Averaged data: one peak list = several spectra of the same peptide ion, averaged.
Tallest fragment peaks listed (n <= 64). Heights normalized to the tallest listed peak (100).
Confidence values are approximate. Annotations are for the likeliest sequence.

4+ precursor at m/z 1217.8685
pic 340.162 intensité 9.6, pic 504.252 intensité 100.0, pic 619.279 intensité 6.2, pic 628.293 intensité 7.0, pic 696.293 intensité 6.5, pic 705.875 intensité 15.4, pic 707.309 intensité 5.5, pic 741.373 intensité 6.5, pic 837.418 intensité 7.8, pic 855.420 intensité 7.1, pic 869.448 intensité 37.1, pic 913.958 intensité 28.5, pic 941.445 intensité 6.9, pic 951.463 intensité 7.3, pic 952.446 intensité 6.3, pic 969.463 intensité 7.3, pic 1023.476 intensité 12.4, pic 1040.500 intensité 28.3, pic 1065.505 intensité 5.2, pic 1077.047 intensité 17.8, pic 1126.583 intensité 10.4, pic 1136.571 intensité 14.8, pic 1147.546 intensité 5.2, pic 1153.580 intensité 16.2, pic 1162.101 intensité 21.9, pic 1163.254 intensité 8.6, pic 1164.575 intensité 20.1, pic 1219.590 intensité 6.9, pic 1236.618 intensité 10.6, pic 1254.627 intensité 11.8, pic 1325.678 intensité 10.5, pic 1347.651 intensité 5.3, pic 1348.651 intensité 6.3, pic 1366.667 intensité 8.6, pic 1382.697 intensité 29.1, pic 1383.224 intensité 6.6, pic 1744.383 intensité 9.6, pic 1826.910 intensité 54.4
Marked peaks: 504.252 [y5], 619.279 [y6 +N[Deamidated]], 705.875 [y14^2+], 869.448 [y17^2+ +PTE], 1077.047 [y21^2+], 1126.583 [y22^2+ +V], 1162.101 [y23^2+ +A], 1325.678 [y26^2+ +NNV], 628.293 [b6], 741.373 [b7 +L], 855.420 [b8 +N], 969.463 [b9 +N], 1040.500 [b10 +A], 1153.580 [b11 +L], 1254.627 [b12 +T], 1382.697 [b13 +Q], 1023.476 [b10-17], 1236.618 [b12-18], 340.162 [internal PQN]
Proposed sequence: VEVQGDLNNALTQPQNQQQLNNVAVNSTLPTEPATVAPVRN[Deamidated]GNASR (confidence 0.85); or none of these (confidence 0.15)
Modifications: deamidation on N41
Theoretical neutral mass: 4867.4449 Da
Intensity explained: 62%
Bonds covered: 16 of 45
Organism: Escherichia coli
Order not shown by the fragments: V1-D6, P14-L20, N21-V23, N26-L29, P30-E32, P33-R40, G42-R46

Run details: Organism of origin: Escherichia coli. The spectra were recorded with HCD fragmentation.